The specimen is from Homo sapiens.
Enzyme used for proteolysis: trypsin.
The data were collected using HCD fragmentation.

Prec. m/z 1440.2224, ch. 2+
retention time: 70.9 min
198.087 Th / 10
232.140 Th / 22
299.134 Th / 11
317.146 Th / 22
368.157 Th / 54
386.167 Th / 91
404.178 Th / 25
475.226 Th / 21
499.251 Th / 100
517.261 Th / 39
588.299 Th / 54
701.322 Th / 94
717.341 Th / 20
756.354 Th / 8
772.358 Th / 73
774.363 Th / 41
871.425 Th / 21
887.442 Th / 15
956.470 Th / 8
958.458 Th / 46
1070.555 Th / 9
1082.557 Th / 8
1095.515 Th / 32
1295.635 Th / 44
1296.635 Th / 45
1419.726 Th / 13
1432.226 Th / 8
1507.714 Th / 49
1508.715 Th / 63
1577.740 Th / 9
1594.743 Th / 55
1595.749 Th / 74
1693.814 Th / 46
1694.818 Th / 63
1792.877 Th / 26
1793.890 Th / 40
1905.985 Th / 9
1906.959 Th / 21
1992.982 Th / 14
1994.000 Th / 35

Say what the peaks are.
232.140  y2 +GR
475.226  y4 +NE
701.322  y6 +PE
772.358  y7 +A
871.425  y8 +V
958.458  y9 +S
1095.515  y10 +H
1295.635  y12 +SI
1507.714  y14 +PD
1594.743  y15 +S
1693.814  y16 +V
1792.877  y17 +V
1992.982  y19 +SL
317.146  b3 +[Carbamyl]-TAT
404.178  b4 +S
517.261  b5 +L
588.299  b6 +A
717.341  b7 +E
774.363  b8 +G
887.442  b9 +L
198.087  b2-H2O
299.134  b3-H2O
386.167  b4-H2O
499.251  b5-H2O
756.354  b8-H2O
956.470  b10-H2O
1296.635  y12 M+1
1508.715  y14 M+1
1595.749  y15 M+1
1694.818  y16 M+1
1793.890  y17 M+1

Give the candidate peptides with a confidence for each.
[Carbamyl]-TATSLAEGLSLVVSPDSIHSVAPENEGR
Match confidence: firm, 99%